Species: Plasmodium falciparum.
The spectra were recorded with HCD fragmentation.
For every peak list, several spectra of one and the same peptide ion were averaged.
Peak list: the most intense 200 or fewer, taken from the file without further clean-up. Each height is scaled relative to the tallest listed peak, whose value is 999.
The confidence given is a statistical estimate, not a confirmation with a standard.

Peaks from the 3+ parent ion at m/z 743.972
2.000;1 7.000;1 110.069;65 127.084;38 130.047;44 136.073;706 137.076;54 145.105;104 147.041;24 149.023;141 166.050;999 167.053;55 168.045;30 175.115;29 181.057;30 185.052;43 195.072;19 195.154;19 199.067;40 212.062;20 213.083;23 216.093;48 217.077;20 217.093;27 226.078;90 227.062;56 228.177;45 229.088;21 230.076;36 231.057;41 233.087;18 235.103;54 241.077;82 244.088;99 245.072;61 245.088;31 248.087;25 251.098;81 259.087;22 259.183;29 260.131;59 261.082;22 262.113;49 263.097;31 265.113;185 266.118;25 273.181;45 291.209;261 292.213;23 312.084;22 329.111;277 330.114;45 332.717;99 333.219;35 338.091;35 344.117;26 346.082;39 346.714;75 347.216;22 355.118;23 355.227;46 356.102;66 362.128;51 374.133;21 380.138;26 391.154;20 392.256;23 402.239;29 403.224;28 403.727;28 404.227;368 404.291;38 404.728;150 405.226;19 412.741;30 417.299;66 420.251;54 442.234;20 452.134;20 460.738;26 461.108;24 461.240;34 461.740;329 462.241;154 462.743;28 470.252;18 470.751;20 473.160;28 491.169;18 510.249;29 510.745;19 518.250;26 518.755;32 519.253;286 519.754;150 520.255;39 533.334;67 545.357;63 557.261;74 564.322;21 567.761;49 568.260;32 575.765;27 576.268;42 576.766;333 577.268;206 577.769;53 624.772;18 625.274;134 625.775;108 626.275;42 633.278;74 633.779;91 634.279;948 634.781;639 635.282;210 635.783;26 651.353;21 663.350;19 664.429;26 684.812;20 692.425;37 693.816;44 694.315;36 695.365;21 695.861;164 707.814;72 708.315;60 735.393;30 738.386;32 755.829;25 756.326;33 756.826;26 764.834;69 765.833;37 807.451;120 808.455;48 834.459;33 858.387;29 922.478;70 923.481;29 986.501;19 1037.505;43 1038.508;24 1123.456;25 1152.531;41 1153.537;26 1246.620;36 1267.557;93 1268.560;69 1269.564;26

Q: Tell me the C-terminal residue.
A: Residue: methionine (M).

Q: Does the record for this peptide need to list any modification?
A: Yes, it is modified: an iTRAQ 4-plex tag on the N-terminus, an iTRAQ 4-plex tag on K1 and oxidation on M15.

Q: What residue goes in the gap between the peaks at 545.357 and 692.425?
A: That is a gap of 147.068, so it matches phenylalanine (F) (residue mass 147.068).

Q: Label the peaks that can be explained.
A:
- y(1), 166.050
- y(2), 329.111
- b(1), 417.299
- b(2), 545.357
- b(2)++, 273.181
- b(3), 692.425
- b(3)++, 346.714
- b(4), 807.451
- b(4)++, 404.227
- b(5), 922.478
- b(5)++, 461.740
- b(6), 1037.505
- b(6)++, 519.253
- b(7), 1152.531
- b(7)++, 576.766
- b(8), 1267.557
- b(8)++, 634.279
- b(9)++, 707.814
- b(10)++, 764.834
- y(2)-CH4SO, 265.113
- y(3)-CH4SO, 380.138
- b(6)-H2O++, 510.249
- b(7)-H2O++, 567.761
- b(8)-H2O++, 625.274
- b(10)-H2O++, 755.829
- b(10)-NH3++, 756.326
- a(3), 664.429
- int(NE-CO), 216.093
- int(ED-CO), 217.077
- int(NE-H2O), 226.078
- int(ED-H2O), 227.062
- int(DD), 231.057
- int(FD-CO), 235.103
- int(EE-H2O), 241.077
- int(NE), 244.088
- int(ED), 245.072
- int(EE), 259.087
- int(FN), 262.113
- int(FD), 263.097
- int(DDD), 346.082
- int(QFD), 391.154
- int(DDDD), 461.108
- immonium Y, 136.073
- cleaved tag, 145.105
- immonium Y iso1, 137.076
- y(1) iso1, 167.053
- int(NE) iso1, 245.088
- y(2)-CH4SO iso1, 266.118
- y(2) iso1, 330.114
- b(3)++ iso1, 347.216
- b(4)++ iso1, 404.728
- b(4)++ iso2, 405.226
- b(5)++ iso1, 462.241
- b(5)++ iso2, 462.743
- b(6)-H2O++ iso1, 510.745
- b(6)++ iso1, 519.754
- b(6)++ iso2, 520.255
- b(7)-H2O++ iso1, 568.260
- b(7)++ iso1, 577.268
- b(7)++ iso2, 577.769
- b(8)-H2O++ iso1, 625.775
- b(8)-H2O++ iso2, 626.275
- b(8)++ iso1, 634.781
- b(8)++ iso2, 635.282
- b(8)++ iso3, 635.783
- b(9)++ iso1, 708.315
- b(10)-NH3++ iso1, 756.826
- b(4) iso1, 808.455
- b(5) iso1, 923.481
- b(6) iso1, 1038.508
- b(7) iso1, 1153.537
- b(8) iso1, 1268.560
- b(8) iso2, 1269.564

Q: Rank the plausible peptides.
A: {"(itraq4)-K(itraq4)QFDDDDDFNEEDYM(ox)": "firm, 99%"}

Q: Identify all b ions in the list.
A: b1, b2, b3, b4, b5, b6, b7, b8, b9 and b10.

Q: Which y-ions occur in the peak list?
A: y1 and y2.

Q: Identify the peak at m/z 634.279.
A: m/z 634.279 is assigned as b(8)++, that is, the first 8 residues (KQFDDDDD), charge 2+.